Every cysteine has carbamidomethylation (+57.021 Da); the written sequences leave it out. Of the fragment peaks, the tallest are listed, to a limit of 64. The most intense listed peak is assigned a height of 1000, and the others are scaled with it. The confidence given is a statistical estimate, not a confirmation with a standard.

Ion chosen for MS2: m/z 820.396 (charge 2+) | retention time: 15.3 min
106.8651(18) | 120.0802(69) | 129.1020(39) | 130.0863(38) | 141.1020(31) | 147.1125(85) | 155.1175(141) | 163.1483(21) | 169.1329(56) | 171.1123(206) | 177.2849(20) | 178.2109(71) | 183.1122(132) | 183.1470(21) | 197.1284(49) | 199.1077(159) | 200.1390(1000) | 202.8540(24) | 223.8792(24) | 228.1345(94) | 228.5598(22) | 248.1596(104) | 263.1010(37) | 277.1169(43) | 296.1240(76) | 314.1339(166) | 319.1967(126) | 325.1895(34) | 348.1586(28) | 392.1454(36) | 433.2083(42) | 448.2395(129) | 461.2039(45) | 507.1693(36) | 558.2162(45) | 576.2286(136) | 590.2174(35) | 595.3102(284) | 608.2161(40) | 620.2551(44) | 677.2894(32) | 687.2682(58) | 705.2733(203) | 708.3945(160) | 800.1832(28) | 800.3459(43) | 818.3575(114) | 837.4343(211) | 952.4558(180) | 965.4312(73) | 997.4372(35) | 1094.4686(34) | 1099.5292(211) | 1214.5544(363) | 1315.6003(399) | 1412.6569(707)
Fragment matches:
* 147.1125 = y1 +K
* 248.1596 = y2 +T
* 319.1967 = y3 +A
* 448.2395 = y4 +E
* 595.3102 = y5 +F
* 708.3945 = y6 +I
* 837.4343 = y7 +E
* 952.4558 = y8 +D
* 1099.5292 = y9 +F
* 1214.5544 = y10 +D
* 1315.6003 = y11 +T
* 1412.6569 = y12 +P
* 228.1345 = b2 +NL
* 325.1895 = b3 +P
* 129.1020 = y1-H2O
* 130.0863 = y1-NH3
* 200.1390 = a2
* 171.1123 = internal-PT-CO
* 199.1077 = internal-PT
* 263.1010 = internal-DF
* 277.1169 = internal-FE
* 296.1240 = internal-PTD-H2O
* 314.1339 = internal-PTD
* 392.1454 = internal-FDE
* 461.2039 = internal-PTDF
* 507.1693 = internal-DFDE
* 576.2286 = internal-PTDFD
* 705.2733 = internal-PTDFDE
* 120.0802 = imm F
Call: NLPTDFDEIFEATK
Conf.: 0.99
Formula: C74H110N16O26; Monoisotopic mass: 1638.7777 Da; Bonds covered: 12 of 13; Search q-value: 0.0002; Order not fixed by the main ion series: N1-L2

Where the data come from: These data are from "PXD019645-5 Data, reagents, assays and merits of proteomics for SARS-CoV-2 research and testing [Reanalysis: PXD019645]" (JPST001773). Proteolysis was carried out with trypsin. The instrument used was Orbitrap Fusion Lumos.